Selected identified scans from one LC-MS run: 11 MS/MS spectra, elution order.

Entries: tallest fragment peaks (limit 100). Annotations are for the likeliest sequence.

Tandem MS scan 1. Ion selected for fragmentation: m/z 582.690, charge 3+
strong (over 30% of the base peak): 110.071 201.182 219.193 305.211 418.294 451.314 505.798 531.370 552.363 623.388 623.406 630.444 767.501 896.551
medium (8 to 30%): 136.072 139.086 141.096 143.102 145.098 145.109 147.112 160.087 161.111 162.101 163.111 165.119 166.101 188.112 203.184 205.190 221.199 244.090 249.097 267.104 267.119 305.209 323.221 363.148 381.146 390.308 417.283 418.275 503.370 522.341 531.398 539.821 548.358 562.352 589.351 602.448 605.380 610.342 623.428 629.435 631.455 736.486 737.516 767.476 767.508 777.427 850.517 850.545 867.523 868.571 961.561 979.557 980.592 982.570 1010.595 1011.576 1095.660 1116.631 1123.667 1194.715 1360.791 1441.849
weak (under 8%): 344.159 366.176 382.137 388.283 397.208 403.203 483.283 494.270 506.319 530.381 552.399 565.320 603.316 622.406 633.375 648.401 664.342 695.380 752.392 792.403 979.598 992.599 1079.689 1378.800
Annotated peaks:
y1	451.314
y2	552.363
y3	623.406
y4	736.486
y5	850.517
y6	979.557
y7	1116.631
b1	418.294
b3	630.444
b4	767.508
b5	896.551
b6	1010.595
b6++	505.798
b7	1123.667
b7++	562.352
b8	1194.715
y6-H2O	961.561
b6-H2O	992.599
b8-NH3++	589.351
a1	390.308
a3	602.448
internal VHE	366.176
imm H	110.071
tag ion	305.211
Candidate: [+304.2054]-LIVHENIATK[+304.2054]
Estimated confidence: 0.99
Explained intensity: 40% | Cleavages seen: 8 of 9

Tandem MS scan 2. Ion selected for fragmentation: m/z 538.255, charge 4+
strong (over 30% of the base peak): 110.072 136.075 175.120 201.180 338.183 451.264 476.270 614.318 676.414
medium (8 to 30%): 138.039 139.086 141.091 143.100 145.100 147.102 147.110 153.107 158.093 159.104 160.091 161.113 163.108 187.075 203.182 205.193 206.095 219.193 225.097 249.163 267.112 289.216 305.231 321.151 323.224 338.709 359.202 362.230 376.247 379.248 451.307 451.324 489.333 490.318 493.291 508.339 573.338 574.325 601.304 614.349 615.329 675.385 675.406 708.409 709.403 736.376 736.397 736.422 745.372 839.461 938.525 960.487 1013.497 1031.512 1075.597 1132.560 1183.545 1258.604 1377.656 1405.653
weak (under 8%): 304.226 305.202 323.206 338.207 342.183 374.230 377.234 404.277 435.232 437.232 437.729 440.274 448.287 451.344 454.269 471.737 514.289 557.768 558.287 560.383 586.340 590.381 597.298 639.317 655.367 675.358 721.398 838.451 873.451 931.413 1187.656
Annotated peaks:
y1	175.120
y2	338.183
y3	451.264
y4	614.318
y5	745.372
b1	362.230
b2	476.270
b3	573.338
b4	736.397
b5	873.451
b5++	437.232
b6	960.487
b7	1031.512
b8	1132.560
b11	1405.653
y1-NH3	158.093
y2-NH3	321.151
y4-NH3	597.298
b6-H2O++	471.737
b7-H2O	1013.497
b9-H2O++	601.304
b10-H2O	1258.604
a2	448.287
internal HS	225.097
imm H	110.072
imm Y	136.075
Candidate: [+304.2054]-GNPYHSATSGEMYIYR
Estimated confidence: 0.99
Explained intensity: 44% | Cleavages seen: 13 of 15

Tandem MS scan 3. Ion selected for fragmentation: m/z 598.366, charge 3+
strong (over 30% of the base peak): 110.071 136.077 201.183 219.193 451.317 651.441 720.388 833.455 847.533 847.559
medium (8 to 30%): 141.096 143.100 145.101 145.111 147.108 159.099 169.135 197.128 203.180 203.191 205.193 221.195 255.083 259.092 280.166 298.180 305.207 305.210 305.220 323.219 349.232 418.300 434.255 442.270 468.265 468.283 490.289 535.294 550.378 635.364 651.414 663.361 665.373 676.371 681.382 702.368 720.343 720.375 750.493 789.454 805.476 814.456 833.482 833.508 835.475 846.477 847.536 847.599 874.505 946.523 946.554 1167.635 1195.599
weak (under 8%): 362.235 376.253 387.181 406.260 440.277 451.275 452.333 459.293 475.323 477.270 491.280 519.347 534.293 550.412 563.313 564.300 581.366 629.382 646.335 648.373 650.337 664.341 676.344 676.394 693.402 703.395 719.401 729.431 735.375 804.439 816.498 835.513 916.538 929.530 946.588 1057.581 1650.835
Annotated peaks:
y1	451.317
y2	550.378
y3	651.441
y4	750.493
y5	847.559
b1	434.255
b2	535.294
b3	663.361
b4	720.388
b5	833.455
b6	946.554
b3-NH3	646.335
b4-H2O	702.368
b6-NH3	929.530
a1	406.260
a3	635.364
a5	805.476
tag ion	305.210
Candidate: [+304.2054]-ETQGLIPVTVK[+304.2054]
Estimated confidence: 0.99
Explained intensity: 31% | Cleavages seen: 10 of 10

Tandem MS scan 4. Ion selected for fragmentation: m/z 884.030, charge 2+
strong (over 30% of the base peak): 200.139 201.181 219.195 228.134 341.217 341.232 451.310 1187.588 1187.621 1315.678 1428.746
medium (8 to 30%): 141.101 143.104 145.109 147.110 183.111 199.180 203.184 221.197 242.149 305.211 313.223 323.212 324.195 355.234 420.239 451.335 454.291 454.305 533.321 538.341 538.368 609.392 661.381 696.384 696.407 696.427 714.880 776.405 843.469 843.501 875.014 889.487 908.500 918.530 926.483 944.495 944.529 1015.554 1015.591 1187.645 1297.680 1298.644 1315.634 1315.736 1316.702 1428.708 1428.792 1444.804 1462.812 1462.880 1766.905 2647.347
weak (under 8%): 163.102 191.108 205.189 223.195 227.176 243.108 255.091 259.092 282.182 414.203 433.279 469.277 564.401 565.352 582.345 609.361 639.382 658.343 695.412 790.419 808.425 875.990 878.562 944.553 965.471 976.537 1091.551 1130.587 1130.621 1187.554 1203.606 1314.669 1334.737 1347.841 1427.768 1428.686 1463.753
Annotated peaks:
y1	451.310
y2	564.401
y5	878.562
b1	420.239
b2	533.321
b3	661.381
b4	776.405
b5	889.487
b6	976.537
y8-NH3++	609.361
prec-H2O++	875.014
tag ion	305.211
Candidate: [+304.2054]-DIQDLSLNLK[+304.2054]
Estimated confidence: 0.90
Explained intensity: 11% | Cleavages seen: 8 of 9

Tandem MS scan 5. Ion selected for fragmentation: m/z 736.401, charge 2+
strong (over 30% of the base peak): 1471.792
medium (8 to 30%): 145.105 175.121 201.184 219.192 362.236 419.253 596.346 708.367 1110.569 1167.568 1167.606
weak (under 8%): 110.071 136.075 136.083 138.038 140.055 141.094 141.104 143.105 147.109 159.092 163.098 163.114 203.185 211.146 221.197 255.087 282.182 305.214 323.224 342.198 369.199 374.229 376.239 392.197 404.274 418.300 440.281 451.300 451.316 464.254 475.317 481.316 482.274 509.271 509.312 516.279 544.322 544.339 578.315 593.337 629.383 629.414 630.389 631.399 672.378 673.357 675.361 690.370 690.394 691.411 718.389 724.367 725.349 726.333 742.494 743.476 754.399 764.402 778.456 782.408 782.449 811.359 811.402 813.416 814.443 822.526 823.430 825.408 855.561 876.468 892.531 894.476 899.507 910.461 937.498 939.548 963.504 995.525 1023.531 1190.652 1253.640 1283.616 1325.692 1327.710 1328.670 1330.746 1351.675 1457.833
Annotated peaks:
y1	175.121
y5	593.337
y6	690.394
y7	876.468
y8	963.504
y9	1110.569
b1	362.236
b2	509.312
b3	596.346
b4	782.408
y3-NH3	392.197
y6-NH3	673.357
b3-H2O	578.315
b4-H2O	764.402
a2	481.316
prec	1471.792
imm Y	136.075
imm W	159.092
tag ion	305.214
Candidate: [+304.2054]-GFSWPIAAYR
Estimated confidence: 0.90
Explained intensity: 31% | Cleavages seen: 6 of 9

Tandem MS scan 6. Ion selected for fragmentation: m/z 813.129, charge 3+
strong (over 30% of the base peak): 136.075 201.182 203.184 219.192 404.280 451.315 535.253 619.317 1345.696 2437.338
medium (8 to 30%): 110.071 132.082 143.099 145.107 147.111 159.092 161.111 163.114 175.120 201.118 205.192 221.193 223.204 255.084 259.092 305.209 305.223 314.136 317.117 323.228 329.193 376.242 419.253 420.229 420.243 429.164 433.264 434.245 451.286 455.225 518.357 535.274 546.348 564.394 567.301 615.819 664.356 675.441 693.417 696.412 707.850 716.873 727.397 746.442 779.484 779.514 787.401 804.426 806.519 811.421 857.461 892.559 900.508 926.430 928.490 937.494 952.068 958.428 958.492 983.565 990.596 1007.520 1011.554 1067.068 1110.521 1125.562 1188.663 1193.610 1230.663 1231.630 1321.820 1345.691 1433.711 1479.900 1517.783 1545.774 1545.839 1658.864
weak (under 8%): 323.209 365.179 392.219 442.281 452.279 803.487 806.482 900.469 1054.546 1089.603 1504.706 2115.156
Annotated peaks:
y1	451.315
y2	564.394
y4	779.484
y14++	952.068
b1	420.243
b2	535.274
b8	1230.663
b9	1345.691
b10++	716.873
b12	1658.864
b14++	937.494
y3-NH3	675.441
b5-NH3	900.508
b9-H2O++	664.356
b10-H2O++	707.850
b14-H2O++	928.490
Candidate: [+304.2054]-DDLRLPTDDSLLSQIK[+304.2054]
Estimated confidence: 0.99
Explained intensity: 18% | Cleavages seen: 8 of 15

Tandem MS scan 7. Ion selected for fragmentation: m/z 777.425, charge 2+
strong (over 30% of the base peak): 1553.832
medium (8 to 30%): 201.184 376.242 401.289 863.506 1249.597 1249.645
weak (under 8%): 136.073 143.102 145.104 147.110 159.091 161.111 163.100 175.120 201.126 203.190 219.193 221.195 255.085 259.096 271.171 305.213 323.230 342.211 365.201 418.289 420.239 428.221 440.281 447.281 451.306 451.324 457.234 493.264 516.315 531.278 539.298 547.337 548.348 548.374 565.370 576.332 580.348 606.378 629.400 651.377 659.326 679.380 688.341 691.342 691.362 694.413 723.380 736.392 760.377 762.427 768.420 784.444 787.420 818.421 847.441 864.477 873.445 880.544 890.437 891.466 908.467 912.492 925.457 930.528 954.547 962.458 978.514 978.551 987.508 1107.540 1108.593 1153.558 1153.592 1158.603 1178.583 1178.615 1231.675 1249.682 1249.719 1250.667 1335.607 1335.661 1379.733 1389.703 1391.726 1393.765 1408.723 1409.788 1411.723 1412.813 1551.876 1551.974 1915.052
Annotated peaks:
y1	175.120
y3	401.289
y4	516.315
y5	629.400
y7	863.506
y8	978.514
y10	1178.615
b2	447.281
b3	576.332
b4	691.362
b6	925.457
b8	1153.558
b10	1379.733
y2-NH3	271.171
b5-H2O	760.377
prec-H2O++	768.420
tag ion	305.213
Candidate: [+304.2054]-AAEDSFLDLIR
Estimated confidence: 0.99
Explained intensity: 19% | Cleavages seen: 8 of 10

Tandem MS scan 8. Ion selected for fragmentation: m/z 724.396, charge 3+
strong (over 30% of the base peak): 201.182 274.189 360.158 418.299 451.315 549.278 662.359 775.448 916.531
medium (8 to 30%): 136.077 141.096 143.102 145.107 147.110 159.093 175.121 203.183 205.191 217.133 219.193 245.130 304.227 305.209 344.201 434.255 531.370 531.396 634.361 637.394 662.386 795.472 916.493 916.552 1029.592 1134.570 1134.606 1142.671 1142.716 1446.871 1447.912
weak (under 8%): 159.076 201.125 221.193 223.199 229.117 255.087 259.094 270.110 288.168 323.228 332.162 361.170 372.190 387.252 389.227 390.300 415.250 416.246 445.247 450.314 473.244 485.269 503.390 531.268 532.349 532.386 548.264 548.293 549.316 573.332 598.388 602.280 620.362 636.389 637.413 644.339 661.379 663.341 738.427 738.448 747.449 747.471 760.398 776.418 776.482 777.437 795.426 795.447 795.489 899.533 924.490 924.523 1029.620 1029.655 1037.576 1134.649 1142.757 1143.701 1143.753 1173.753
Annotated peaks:
y1	451.315
y2	637.394
y3	738.448
y4	795.472
y5	924.523
y6	1037.576
b1	434.255
b2	549.278
b3	662.359
b4	775.448
b7	1134.606
y2-NH3	620.362
y4-H2O++	389.227
b2-H2O	531.268
a3	634.361
a4	747.449
internal PFDIE	602.280
imm W	159.093
tag ion	305.209
Candidate: [+304.2054]-EDILPFDIEGTWK[+304.2054]
Estimated confidence: 0.99
Explained intensity: 34% | Cleavages seen: 10 of 12

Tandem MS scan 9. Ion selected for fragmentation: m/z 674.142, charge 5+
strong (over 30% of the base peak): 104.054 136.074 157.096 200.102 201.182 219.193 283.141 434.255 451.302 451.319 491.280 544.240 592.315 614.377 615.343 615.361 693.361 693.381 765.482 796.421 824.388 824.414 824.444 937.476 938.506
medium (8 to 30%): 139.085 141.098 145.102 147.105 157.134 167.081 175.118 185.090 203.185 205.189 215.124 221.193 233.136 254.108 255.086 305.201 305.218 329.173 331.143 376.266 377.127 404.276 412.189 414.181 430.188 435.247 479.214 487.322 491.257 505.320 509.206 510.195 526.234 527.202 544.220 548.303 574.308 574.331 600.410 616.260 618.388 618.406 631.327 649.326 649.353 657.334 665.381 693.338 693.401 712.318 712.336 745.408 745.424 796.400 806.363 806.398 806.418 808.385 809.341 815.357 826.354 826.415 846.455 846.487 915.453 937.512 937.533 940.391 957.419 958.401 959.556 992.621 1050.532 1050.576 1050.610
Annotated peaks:
y1	451.319
y2	614.377
y3	745.424
y4	846.455
y5	959.556
y8++	615.343
b1	434.255
b2	491.280
b3	592.315
b4	693.381
b5	824.414
b6	937.512
b7	1050.576
b3-H2O	574.308
b5-H2O	806.398
a4	665.381
a5	796.421
internal NPA	283.141
internal MAQ	331.143
internal PANM	414.181
internal PSSASN	544.240
internal PANMMA	616.260
imm M	104.054
imm Y	136.074
Candidate: [+304.2054]-EGTTMLLPSSASNPANMMAQALTMYK[+304.2054]
Estimated confidence: 0.99
Explained intensity: 34% | Cleavages seen: 13 of 25

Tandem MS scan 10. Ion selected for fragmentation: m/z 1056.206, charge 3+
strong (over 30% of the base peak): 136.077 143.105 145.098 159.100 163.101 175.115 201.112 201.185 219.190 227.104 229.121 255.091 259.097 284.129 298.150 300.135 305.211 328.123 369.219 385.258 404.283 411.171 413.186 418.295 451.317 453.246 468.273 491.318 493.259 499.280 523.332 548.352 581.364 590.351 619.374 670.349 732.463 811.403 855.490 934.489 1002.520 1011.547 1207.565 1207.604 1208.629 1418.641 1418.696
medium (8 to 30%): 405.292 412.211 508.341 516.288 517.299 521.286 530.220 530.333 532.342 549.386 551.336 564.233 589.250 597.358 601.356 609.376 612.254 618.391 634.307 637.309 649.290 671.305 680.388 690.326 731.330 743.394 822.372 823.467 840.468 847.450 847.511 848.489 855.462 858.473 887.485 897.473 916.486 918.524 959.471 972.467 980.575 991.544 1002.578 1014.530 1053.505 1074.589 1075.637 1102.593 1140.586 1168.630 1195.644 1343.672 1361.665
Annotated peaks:
y3	385.258
y4	516.288
y7	855.490
y11	1361.665
y12	1418.641
b1	404.283
b2	491.318
b3	619.374
b4	732.463
b9	1207.604
y4-NH3	499.280
y8-NH3++	493.259
b3-H2O	601.356
b8-H2O	1074.589
b11-NH3	1418.696
Candidate: [+304.2054]-VSQLDSSADIDSLIGDEDFPEIMPLR
Estimated confidence: 0.85
Other candidates: something unlisted (confidence 0.15)
Explained intensity: 20% | Cleavages seen: 10 of 25

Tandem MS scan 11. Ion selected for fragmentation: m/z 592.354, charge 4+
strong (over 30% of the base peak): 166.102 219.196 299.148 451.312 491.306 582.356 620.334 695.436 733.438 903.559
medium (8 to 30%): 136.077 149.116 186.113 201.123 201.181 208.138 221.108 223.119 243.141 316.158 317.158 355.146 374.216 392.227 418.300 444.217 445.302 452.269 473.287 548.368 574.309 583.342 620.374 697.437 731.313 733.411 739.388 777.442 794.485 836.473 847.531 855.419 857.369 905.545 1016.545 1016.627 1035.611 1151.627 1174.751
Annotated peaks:
y1	451.312
y2	582.356
y3	695.436
b2	491.306
b4	733.438
b6	903.559
b7	1016.627
y5-NH3	905.545
Candidate: [+304.2054]-SVELIGIISDLQVLMK[+304.2054]
Estimated confidence: 0.90
Explained intensity: 33% | Cleavages seen: 7 of 15

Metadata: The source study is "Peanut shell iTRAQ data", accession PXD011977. The sample was sourced from Arachis hypogaea. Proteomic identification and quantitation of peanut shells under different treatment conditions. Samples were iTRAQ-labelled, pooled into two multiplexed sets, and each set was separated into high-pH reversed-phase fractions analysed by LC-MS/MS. Recorded for this sample: run type: fraction series; material: shell; extract: high-pH reversed-phase peptide fraction; itraq channels: mixed treatment conditions. Digest: trypsin. Run on TripleTOF 5600.